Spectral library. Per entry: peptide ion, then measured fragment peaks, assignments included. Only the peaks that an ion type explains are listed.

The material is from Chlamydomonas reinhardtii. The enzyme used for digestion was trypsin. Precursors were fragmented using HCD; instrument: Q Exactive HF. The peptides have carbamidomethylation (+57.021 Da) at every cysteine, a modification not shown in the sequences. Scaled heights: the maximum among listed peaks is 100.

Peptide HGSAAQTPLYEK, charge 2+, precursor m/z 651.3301
> (653.30,14) [b7]
> (649.35,13) [y5]
> (439.22,11) [y3]
> (424.19,12) [b5]
> (276.16,13) [y2]
> (258.15,10) [y2-H2O]
> (211.14,11) [int. PL]
> (195.09,30) [b2]
> (147.11,26) [y1]
> (136.08,53) [immonium Y]
> (130.09,19) [y1-NH3]
> (129.10,47) [y1-H2O]
> (110.07,100) [immonium H]
Confidence: very high, 99%

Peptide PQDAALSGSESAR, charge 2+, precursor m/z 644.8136
> (948.46,7) [y10]
> (877.43,7) [y9]
> (806.40,7) [y8]
> (693.32,13) [y7]
> (341.15,12) [b3]
> (333.19,5) [y3]
> (229.13,6) [y2-NH3]
> (226.12,8) [b2]
> (175.12,100) [y1]
> (158.09,18) [y1-NH3]
> (157.11,5) [y1-H2O]
> (112.09,13) [immonium R-NH3]
> (101.07,8) [immonium Q]
Confidence: very high, 99%

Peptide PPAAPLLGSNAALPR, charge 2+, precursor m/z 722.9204
> (1250.71,18) [y13]
> (1179.68,14) [y12]
> (1108.65,100) [y11]
> (1011.60,14) [y10]
> (898.51,22) [y9]
> (785.43,42) [y8]
> (385.26,12) [y3]
> (337.19,46) [b4]
> (309.19,29) [a4]
> (272.17,20) [y2]
> (266.15,42) [b3]
> (255.15,19) [y2-NH3]
> (240.13,42) [int. PAA]
> (211.14,19) [int. PL]
> (195.11,48) [b2]
> (183.15,33) [int. PL-CO]
> (175.12,71) [y1]
> (169.10,60) [int. PA]
> (167.12,20) [a2]
> (158.09,17) [y1-NH3]
> (141.10,31) [int. PA-CO]
> (112.09,16) [immonium R-NH3]
Confidence: very high, 99%